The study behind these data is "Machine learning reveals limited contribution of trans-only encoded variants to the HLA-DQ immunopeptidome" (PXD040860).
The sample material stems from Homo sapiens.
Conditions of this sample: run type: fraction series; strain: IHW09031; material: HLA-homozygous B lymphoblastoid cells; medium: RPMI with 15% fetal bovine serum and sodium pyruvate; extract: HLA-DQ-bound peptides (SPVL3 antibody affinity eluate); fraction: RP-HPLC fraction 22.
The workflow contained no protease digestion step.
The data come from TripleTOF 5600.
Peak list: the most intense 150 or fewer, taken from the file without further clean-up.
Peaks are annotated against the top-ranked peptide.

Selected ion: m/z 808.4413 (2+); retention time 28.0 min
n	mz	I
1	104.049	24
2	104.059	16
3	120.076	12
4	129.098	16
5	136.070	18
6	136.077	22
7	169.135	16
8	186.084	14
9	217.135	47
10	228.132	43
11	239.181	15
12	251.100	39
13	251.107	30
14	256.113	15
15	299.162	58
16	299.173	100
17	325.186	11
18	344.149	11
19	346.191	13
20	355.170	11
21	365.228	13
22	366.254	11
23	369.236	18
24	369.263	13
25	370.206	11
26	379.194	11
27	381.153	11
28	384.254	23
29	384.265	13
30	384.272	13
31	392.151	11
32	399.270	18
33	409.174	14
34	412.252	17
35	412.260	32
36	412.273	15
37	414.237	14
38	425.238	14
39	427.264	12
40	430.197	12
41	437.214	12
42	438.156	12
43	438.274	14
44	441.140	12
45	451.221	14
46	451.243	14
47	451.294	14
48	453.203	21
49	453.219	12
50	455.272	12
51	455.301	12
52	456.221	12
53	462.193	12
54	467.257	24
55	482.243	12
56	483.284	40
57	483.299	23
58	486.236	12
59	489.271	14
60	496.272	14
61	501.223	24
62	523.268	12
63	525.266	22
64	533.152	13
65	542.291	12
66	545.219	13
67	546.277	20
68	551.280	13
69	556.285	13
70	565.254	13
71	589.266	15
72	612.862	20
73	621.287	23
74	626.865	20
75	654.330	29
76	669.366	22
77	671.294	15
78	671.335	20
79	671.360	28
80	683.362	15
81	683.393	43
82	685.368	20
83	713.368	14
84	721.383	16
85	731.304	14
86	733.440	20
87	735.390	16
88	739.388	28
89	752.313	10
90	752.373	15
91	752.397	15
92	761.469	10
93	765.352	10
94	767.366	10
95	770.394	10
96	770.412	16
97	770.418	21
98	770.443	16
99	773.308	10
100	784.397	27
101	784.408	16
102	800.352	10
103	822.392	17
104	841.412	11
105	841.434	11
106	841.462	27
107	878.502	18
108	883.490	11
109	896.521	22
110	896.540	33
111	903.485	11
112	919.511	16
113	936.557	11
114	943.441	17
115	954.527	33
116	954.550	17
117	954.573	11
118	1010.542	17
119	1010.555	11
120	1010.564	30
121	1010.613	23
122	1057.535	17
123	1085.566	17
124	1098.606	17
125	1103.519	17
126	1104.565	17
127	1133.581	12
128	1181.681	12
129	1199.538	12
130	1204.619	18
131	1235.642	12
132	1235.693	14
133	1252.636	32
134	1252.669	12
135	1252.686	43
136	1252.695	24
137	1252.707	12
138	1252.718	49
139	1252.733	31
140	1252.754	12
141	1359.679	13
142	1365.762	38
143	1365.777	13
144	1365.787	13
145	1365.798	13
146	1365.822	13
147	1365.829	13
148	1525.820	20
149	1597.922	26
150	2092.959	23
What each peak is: 251.107 y2, 919.511 y8, 1133.581 y10, 1204.619 y11, 299.173 b3, 412.252 b4, 483.299 b5, 896.521 b9, 1010.564 b10, 1252.686 b12, 1365.762 b13, 683.393 b13²⁺, 451.243 y8-H2O²⁺, 878.502 b9-H2O, 1235.642 b12-NH3, 455.301 a5
Possible identities:
#1 LANIAVDKANLEIMT, probability 0.98
Formula: C70H122N18O23S | Calculated mass: 1614.8651 Da | Precursor error: +1.8 ppm | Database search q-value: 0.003 | Protein's organism: Homo sapiens